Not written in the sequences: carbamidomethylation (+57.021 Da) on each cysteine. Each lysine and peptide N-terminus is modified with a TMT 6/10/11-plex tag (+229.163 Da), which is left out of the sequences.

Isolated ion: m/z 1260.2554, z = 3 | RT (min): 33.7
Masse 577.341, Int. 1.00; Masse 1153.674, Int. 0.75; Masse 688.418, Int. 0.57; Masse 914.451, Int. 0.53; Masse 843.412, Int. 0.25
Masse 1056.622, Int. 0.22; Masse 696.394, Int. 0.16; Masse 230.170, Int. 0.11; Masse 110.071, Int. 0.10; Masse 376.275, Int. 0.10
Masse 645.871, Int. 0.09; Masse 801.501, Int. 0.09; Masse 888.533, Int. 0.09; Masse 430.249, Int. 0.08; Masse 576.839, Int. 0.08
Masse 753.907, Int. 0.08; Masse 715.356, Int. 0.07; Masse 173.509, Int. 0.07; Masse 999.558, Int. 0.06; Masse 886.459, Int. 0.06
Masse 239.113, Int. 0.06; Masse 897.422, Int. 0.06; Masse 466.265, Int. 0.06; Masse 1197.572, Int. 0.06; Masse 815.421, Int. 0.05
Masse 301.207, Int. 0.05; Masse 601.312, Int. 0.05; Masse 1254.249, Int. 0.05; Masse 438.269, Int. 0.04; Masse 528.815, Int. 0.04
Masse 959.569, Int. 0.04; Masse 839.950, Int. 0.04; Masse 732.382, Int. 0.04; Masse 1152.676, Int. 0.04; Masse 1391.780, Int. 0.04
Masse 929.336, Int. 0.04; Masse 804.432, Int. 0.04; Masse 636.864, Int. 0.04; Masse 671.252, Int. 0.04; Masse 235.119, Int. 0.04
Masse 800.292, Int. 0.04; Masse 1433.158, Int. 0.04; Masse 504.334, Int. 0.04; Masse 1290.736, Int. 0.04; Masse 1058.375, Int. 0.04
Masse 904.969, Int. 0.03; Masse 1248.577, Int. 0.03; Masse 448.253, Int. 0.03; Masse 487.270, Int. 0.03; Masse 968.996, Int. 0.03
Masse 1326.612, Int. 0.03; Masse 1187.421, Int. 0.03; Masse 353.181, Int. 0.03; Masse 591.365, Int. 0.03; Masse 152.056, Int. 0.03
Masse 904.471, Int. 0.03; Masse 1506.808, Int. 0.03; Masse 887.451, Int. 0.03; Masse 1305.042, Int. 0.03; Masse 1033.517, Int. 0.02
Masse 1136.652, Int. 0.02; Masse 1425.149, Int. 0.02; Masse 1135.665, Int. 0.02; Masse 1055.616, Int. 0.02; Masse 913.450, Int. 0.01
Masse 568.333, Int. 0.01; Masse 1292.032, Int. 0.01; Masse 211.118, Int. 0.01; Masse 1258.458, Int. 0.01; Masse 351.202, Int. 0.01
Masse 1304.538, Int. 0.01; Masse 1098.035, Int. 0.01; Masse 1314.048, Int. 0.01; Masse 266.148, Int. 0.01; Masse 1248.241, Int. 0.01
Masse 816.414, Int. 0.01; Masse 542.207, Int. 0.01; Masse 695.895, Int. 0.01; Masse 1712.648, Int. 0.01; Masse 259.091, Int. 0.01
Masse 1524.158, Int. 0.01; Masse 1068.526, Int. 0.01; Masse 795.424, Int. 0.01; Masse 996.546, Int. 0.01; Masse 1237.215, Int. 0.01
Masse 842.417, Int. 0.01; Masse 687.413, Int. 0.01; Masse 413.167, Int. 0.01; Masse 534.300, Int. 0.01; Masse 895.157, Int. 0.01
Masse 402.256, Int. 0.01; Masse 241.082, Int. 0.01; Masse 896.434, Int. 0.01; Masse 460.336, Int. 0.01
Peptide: AEGNNQAPGEEEEEEEEATN[Deamidated]THPPASLPSQK, 0.99
Calculated mass: 3777.7495 Da | Mass error: -1.4 ppm | Matched intensity: 87% | Protein: Chromogranin-A (CHGA, P10645) | Position in protein: 163-193
Peak identities: 110.071 immonium H; 211.118 int(TH-CO); 230.170 whole tag; 235.119 int(HP); 239.113 int(TH); 241.082 int(EE-H2O); 259.091 int(EE); 266.148 int(PPA); 301.207 b1; 353.181 int(PPAS); 376.275 y1; 402.256 a2; 413.167 int(PGEE); 430.249 b2; 466.265 int(PPASL); 487.270 b3; 504.334 y2; 528.815 y8 2+; 542.207 int(PGEEE); 568.333 y9-H2O 2+; 577.341 y9 2+; 591.365 y3; 601.312 b4; 636.864 y10-H2O 2+; 645.871 y10 2+; 671.252 int(PGEEEE); 688.418 y4; 696.394 y11 2+; 715.356 b5; 753.907 y12 2+; 795.424 y13-H2O 2+; 801.501 y5; 804.432 y13 2+; 815.421 a6; 839.950 y14 2+; 843.412 b6; 886.459 a7; 888.533 y6; 896.434 b7-H2O; 897.422 b7-NH3; 904.471 y15 2+; 904.969 y15 2+ 13C; 914.451 b7; 959.569 y7; 968.996 y16 2+; 1033.517 y17 2+; 1056.622 y8; 1068.526 b9; 1098.035 y18 2+; 1135.665 y9-H2O; 1136.652 y9-NH3; 1153.674 y9; 1197.572 b10; 1254.249 precursor-H2O 3+; 1290.736 y10; 1304.538 b22-H2O 2+; 1305.042 b22-NH3 2+; 1326.612 b11; 1391.780 y11; 1433.158 y24 2+; 1506.808 y12

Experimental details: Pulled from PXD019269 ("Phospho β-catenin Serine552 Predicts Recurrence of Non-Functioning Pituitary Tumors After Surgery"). Sample from Homo sapiens. Conditions of this sample: material: pituitary tumour tissue; clinical group: non-functioning pituitary tumour; extract: TiO2 phosphopeptide enrichment; tmt channels: non-invasive/non-recurrent (126), invasive (127, 129), recurrent (130); fraction: bRPLC fraction 4. Proteins were proteolysed with trypsin. Acquisition details: instrument LTQ Orbitrap, fragmentation HCD.